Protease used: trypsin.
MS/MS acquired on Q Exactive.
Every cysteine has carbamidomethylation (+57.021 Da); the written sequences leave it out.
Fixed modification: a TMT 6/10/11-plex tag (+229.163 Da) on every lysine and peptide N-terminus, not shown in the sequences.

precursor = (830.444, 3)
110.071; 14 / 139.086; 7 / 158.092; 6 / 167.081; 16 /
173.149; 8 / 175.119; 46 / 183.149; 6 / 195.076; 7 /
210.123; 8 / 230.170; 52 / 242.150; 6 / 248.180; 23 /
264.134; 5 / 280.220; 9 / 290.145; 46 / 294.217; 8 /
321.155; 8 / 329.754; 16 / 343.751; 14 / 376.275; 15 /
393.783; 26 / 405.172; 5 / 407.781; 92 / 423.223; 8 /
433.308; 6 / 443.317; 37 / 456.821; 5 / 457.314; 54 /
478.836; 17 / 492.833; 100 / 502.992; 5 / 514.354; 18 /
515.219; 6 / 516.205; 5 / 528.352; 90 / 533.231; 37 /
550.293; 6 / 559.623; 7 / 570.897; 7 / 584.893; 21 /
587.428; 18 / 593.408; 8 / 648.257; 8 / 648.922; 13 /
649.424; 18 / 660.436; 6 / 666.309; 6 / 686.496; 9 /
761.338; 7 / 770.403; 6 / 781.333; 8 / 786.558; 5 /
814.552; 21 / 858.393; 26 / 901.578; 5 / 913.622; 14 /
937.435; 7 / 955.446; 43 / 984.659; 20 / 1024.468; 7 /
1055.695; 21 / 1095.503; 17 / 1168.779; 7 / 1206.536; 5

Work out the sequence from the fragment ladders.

Neutral precursor mass: 2488.310 Da, from m/z 830.444 at charge 3+.

With water plus a proton (19.018) as the starting point, the y ladder from the C-terminus reads:
y1 175.119: +156.101 = R
y2 290.145: +115.026 = D
y3 405.172: +115.027 = D
y4 533.231: +128.059 = Q
y5 648.257: +115.026 = D
y6 761.338: +113.081 = L/I
y7 858.393: +97.055 = P
y8 955.446: +97.053 = P
Subtracting the last y ion from MH+: 1533.87 = a gap that this step does not resolve

Start at 1.007 (a proton) and follow the b series from the N-terminus:
b1 587.428: +586.421 = K(+229.16) with the terminal +229.16
b2 686.496: +99.068 = V
b3 814.552: +128.056 = Q
b4 913.622: +99.070 = V
b5 984.659: +71.037 = A
b6 1055.695: +71.036 = A
b7 1168.779: +113.084 = L/I

Between the cleavages of b 1168.779 and y 955.446, by the precursor mass: 366.10 = a gap that this step does not resolve

These steps get as far as KVQVAAL<gap 366.10>PPLDQDDR, leaving the gaps open. Read L as L or I.

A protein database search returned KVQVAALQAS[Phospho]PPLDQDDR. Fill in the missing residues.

- QAS[Phospho]: calculated 366.094, observed 366.10
Total: 2488.309 Da calculated, 2488.310 Da from the precursor.

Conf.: 99%
Marked peaks:
b5++ 492.833
b3++ 407.781
b6++ 528.352
b4++ 457.314
whole tag 230.170
y1 175.119
y2 290.145
y8 955.446
y4 533.231
y7 858.393
b7++ 584.893
b6 1055.695
b3 814.552
b5 984.659
b8++ iso1 649.424
b1 587.428
y10-H3PO4 1095.503
b2++ 343.751
b4 913.622
b8++ 648.922
b2 686.496
b1++ 294.217
y5 648.257
internal-PPLD 423.223
y8-H2O 937.435
y6 761.338
b7 1168.779
y9-H3PO4 1024.468
y1-NH3 158.092
internal-PPLDQD 666.309
y4-H2O 515.219
internal-LQ 242.150
a3 786.558
y3 405.172
y4-NH3 516.205